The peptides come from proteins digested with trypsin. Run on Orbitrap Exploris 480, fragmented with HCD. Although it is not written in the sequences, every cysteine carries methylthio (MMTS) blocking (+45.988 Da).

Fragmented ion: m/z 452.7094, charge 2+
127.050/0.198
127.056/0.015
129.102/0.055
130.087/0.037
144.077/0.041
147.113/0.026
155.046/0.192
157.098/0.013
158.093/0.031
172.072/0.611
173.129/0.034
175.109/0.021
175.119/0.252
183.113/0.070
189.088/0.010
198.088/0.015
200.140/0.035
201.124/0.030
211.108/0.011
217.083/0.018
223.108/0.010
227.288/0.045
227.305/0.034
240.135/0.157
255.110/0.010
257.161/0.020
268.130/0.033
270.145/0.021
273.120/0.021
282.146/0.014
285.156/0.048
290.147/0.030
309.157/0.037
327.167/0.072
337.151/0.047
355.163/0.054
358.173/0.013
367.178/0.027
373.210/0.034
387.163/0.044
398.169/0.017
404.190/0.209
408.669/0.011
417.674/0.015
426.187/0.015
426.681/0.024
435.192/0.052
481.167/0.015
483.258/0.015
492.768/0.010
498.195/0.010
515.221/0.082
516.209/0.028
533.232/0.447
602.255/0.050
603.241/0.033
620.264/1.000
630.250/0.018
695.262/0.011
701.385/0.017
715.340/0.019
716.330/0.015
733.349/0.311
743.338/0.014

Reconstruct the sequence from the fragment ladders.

Precursor m/z 452.7094, charge 2+, neutral mass 903.404 Da.

y ladder (C-terminus first), start = water + proton (19.018):
y1 175.119: +156.101 = R
y2 290.147: +115.028 = D
y3 404.190: +114.043 = N
y4 533.232: +129.042 = E
y5 620.264: +87.032 = S
y6 733.349: +113.085 = L/I
The last y ion falls 171.06 short of MH+, which corresponds to possibly G + N

b series, reading in from the N-terminus, initial value a proton (1.007):
b2 172.072: +171.065 = possibly G + N
b3 285.156: +113.084 = L/I

Putting the steps together: (171.065 Da)LSENDR. This is not a full sequence. I and L are not distinguished.

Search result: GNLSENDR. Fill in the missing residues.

GN weighs 171.064, for the gap of 171.065.
Whole peptide: calculated 903.405 Da, measured 903.404.

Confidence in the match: 99%
Explained peaks: {"y5": 620.264, "b2": 172.072, "y4": 533.232, "y6": 733.349, "y1": 175.119, "y3": 404.190, "b2-NH3": 155.046, "y4-H2O": 515.221, "int. LS-H2O": 183.113, "b4-NH3": 355.163, "y5-H2O": 602.255, "b3": 285.156, "y3-NH3": 387.163, "a2": 144.077, "int. LS-CO": 173.129, "b3-NH3": 268.130, "y5-NH3": 603.241, "y1-NH3": 158.093, "y2": 290.147, "int. LS": 201.124, "y4-NH3": 516.209, "y6++": 367.178, "y2-NH3": 273.120, "a3": 257.161, "y6-H2O": 715.340, "int. SE": 217.083, "y6-H2O++": 358.173, "int. SE-CO": 189.088}